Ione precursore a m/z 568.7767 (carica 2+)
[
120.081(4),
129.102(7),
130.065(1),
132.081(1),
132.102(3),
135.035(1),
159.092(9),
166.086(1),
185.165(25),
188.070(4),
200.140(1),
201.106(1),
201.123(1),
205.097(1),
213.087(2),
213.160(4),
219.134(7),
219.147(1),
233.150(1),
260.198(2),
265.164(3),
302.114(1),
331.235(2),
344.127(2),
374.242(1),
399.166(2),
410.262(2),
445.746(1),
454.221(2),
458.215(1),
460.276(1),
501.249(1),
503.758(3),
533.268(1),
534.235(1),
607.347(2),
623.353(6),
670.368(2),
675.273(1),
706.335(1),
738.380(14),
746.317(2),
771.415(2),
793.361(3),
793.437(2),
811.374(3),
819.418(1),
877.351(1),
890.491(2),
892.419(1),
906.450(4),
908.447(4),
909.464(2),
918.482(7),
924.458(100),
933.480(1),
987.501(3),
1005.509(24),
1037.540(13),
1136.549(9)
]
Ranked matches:
  MPDWFEAKL | 0.99
Modified residues: none
Elemental formula: C54H77N11O14S
Calculated monoisotopic mass: 1135.5372 Da
Mass error: +1.4 ppm
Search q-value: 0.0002
Organism: Homo sapiens
Residues the ladder does not order: none
Ion assignments:
  120.081 imm(F)
  132.102 y1
  159.092 imm(W)
  201.106 a2
  260.198 y2
  331.235 y3
  344.127 b3
  460.276 y4
  607.347 y5
  877.351 b7
  908.447 y7
  987.501 y8-18
  1005.509 y8
  1136.549 precursor
Probable second peptide in the scan: VLWDRTFSL/2 at m/z 568.81, with b2 213.160, y2 219.134, y5 623.353, b5 670.368, y6 738.380, b6 771.415, b7 918.482, y7 924.458, y8 1037.540

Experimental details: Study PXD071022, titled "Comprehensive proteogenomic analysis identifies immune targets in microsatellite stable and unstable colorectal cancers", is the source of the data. The biological source of the sample is Homo sapiens. Sample details: material: primary tumor tissue (rectum); clinical group: rectum adenocarcinoma; extract: HLA class I peptides (W6/32 immunoprecipitation). The experiment did not involve protease digestion of the sample. MS instrument: Orbitrap Ascend.